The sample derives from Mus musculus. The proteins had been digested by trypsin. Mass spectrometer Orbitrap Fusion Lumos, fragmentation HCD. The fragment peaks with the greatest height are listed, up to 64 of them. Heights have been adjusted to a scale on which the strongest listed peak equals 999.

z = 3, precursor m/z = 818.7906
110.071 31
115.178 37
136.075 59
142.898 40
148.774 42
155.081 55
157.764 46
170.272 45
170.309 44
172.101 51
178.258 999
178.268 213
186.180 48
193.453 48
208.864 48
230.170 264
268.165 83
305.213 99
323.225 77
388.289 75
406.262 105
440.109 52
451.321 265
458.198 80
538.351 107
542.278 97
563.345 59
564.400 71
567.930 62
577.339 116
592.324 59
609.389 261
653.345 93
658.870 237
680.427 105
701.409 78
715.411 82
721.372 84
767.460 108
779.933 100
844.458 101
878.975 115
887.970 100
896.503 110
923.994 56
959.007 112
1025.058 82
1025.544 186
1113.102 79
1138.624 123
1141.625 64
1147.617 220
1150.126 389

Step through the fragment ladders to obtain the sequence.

Precursor m/z 818.7906 at 3+ works out to 2453.350 Da neutral mass.

y ladder from the C-terminus, baseline water + proton = 19.018:
y1 451.321: +432.303 = K(+304.21)
y2 538.351: +87.030 = S
y3 609.389: +71.038 = A
y4 680.427: +71.038 = A
y5 767.460: +87.033 = S
y6 896.503: +129.043 = E
y7 1025.544: +129.041 = E
y8 1138.624: +113.080 = L/I
Difference between MH+ and the last y ion: 1315.73 = a stretch that the mass alone does not identify

With a proton (1.007) as the starting point, the b ladder from the N-terminus reads:
b1 406.262: +405.255 = T with the terminal +304.21
b? 592.324: +186.062 = a gap, perhaps W, or A + D, or E + G
b? 721.372: +129.048 = E

Given the precursor mass, the b ion at 721.372 and the y ion at 1138.624 break bonds that are 595.37 apart: a gap, perhaps K(+304.21) + Y

Partial sequence: [TMTpro]-T{186.062}E{595.37}LEESAASK[TMTpro]. Each L may be isoleucine.

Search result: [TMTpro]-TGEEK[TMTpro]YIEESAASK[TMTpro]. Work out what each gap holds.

Gap 186.062 -> GE (186.064)
Gap 595.37 -> K[TMTpro]Y (595.365)
Peptide mass: 2453.347 Da (calculated).

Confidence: very strong, 99%
Annotation:
136.075  immonium Y
305.213  tag ion
406.262  b(1)
451.321  y(1)
538.351  y(2)
577.339  b(5)^2
592.324  b(3)
609.389  y(3)
658.870  b(6)^2
680.427  y(4)
715.411  b(7)^2
721.372  b(4)
767.460  y(5)
779.933  b(8)^2
844.458  b(9)^2
878.975  b(10)-H2O^2
887.970  b(10)^2
896.503  y(6)
959.007  b(12)^2
1025.058  y(13)^2
1025.544  y(7)
1138.624  y(8)